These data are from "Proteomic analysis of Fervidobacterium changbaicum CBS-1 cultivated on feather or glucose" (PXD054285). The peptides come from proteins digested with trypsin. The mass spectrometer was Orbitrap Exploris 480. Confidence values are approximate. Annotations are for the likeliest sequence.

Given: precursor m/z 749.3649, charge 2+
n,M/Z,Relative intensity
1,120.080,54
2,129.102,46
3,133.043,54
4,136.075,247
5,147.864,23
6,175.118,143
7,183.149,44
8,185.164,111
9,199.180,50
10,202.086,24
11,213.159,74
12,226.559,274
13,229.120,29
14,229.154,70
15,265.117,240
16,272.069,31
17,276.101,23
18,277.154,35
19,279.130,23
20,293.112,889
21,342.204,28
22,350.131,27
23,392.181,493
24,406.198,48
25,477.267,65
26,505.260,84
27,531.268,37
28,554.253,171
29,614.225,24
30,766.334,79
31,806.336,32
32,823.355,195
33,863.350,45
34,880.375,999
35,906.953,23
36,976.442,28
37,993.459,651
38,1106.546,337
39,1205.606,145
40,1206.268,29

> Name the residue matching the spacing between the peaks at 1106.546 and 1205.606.
Peak-to-peak difference 99.060; matches valine (V), residue mass 99.068.

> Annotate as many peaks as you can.
mz,ion
136.075,immonium Y
175.118,y1
185.164,int VI-CO
213.159,int VI
229.120,int EV
265.117,a2
293.112,b2
392.181,b3
477.267,a4
505.260,b4
554.253,y4
766.334,y6
806.336,y7-NH3
823.355,y7
863.350,y8-NH3
880.375,y8
976.442,y9-NH3
993.459,y9
1106.546,y10
1205.606,y11

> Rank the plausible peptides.
YEVIIGGPDSYER
Confidence in the match: 99%

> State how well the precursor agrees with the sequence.
That is an error of +0.3 ppm, since the calculated m/z is 749.3646.

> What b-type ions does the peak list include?
b2, b3 and b4.